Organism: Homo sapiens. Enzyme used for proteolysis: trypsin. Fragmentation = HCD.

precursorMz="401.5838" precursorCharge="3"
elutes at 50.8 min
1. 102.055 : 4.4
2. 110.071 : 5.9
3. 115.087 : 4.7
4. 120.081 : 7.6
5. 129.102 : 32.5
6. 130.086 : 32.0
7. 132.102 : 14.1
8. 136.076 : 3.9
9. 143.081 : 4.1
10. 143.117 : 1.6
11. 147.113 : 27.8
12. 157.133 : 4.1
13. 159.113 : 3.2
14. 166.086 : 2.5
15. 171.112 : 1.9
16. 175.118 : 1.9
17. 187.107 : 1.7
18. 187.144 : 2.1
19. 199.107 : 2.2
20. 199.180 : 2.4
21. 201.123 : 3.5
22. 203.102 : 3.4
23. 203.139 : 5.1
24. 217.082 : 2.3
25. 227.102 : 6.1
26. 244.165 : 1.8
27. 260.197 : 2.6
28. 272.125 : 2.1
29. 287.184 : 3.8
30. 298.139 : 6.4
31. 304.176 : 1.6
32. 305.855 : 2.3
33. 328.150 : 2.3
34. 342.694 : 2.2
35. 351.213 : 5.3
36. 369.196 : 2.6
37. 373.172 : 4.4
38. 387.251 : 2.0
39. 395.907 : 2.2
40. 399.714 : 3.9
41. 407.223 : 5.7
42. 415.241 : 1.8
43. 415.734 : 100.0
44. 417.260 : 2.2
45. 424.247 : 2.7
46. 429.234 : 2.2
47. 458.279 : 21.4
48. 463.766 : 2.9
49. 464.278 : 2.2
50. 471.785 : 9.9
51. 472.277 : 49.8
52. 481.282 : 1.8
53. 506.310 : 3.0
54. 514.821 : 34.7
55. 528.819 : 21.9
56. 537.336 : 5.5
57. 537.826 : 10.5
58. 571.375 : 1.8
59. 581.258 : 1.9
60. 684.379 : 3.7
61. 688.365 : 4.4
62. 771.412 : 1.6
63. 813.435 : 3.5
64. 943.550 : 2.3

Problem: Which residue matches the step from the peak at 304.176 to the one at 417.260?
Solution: Between the peaks lies a gap of 113.084, matching leucine or isoleucine (L/I), for which the residue mass is 113.084.

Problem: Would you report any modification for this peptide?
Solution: No.

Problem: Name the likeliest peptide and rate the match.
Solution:
- RFIRQEIIK - 99%

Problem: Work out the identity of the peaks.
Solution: [(102.055, "imm. E"), (120.081, "imm. F"), (129.102, "y_1-H2O"), (130.086, "y_1-NH3"), (147.113, "y_1"), (187.144, "y_3 2+"), (260.197, "y_2"), (287.184, "b_4 2+"), (304.176, "b_2"), (351.213, "b_5 2+"), (395.907, "precursor-NH3 3+"), (407.223, "b_6-NH3 2+"), (415.734, "b_6 2+"), (417.260, "b_3"), (463.766, "b_7-NH3 2+"), (472.277, "b_7 2+"), (514.821, "y_8-H2O 2+"), (528.819, "b_8 2+"), (813.435, "b_6-NH3"), (943.550, "b_7")]

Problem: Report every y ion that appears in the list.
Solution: y1, y2 and y3.

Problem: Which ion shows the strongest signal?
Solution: The ion b_6 2+ accounts for m/z 415.734: the first 6 residues (RFIRQE), charge 2+.